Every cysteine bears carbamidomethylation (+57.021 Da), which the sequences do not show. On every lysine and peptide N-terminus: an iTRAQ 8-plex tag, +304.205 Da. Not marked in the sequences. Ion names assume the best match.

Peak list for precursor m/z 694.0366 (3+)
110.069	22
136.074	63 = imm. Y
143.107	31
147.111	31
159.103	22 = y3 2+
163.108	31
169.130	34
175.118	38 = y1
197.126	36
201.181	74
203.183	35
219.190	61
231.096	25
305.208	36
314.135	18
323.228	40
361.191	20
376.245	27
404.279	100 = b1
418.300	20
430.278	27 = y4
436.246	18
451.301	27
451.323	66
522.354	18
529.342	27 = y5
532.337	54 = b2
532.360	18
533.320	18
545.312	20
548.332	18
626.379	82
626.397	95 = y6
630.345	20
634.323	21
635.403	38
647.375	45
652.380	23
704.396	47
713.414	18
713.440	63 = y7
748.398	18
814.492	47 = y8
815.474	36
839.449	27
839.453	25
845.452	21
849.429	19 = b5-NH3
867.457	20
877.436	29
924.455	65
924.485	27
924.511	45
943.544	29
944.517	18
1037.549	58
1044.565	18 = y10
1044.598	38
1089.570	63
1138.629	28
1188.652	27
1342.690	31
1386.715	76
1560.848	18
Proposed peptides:
1. VQNGYGLTETSPVIAAR	90%
Chemical formula: C84[13C]7H150N25[15N]O29 | Calculated monoisotopic mass: 2079.1267 Da | Mass error: -18.6 ppm | Backbone bonds with an ion: 10 of 16 | Precursor neutral mass: 2079.088 Da | Order not shown by the fragments: N3-L7, T8-E9

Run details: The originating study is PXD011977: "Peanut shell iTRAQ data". The sample is from Arachis hypogaea. Experimental condition: run type: fraction series; material: shell; extract: high-pH reversed-phase peptide fraction; itraq channels: mixed treatment conditions. Enzyme used for proteolysis: trypsin. The instrument used was TripleTOF 5600.